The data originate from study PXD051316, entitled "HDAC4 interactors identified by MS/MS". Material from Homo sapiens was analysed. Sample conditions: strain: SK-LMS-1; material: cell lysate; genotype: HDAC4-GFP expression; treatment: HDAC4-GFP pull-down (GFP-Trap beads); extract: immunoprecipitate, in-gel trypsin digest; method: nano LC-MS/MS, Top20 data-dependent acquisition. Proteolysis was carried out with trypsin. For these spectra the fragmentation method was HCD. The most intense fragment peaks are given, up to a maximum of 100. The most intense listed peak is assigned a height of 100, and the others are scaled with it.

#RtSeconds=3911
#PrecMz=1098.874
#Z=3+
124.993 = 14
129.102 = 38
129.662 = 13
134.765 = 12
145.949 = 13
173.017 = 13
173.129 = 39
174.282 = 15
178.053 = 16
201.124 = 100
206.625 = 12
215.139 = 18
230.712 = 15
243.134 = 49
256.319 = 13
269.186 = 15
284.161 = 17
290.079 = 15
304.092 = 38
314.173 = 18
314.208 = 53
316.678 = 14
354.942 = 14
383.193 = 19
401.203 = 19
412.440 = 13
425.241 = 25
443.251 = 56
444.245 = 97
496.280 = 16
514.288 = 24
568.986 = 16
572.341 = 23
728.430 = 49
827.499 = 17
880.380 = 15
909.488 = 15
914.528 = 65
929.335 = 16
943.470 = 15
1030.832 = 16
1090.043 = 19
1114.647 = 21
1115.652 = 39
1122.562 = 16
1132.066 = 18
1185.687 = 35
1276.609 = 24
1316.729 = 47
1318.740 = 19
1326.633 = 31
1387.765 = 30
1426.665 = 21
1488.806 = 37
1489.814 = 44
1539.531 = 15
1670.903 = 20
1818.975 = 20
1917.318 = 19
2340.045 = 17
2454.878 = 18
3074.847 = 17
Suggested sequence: SLIEAQTC(cam)ENEEAETVTAMASLSVGVKPAEK picked at isotope +2 - 90%; else SLIEAQTC(cam)EN(deam)EEAETVTAMASLSVGVKPAEK picked at isotope +1 - 5%
The extra dalton could be deamidation or an isotope peak.
Modifications: carbamidomethylation on C8; Molecular formula: C137H230N36O53S2; Calculated mass: 3291.5850 Da; Intensity explained: 64%; Bond coverage: 15 of 30; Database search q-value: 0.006; Species: Homo sapiens
Ion assignments (best match):
129.102: y1-18
173.129: a2
201.124: b2
215.139: int IE-28
243.134: int IE
290.079: int C(cam)E
314.173: int IEA
314.208: b3
401.203: int AETV
425.241: b4-18
443.251: b4
444.245: y4
496.280: b5-18
514.288: b5
572.341: y5
728.430: y7
827.499: y8
909.488: y18^2
914.528: y9
1114.647: y11
1115.652: y11 isotope
1122.562: y22-17^2
1185.687: y12
1316.729: y13
1387.765: y14
1488.806: y15
1489.814: y15 isotope
1670.903: y17-18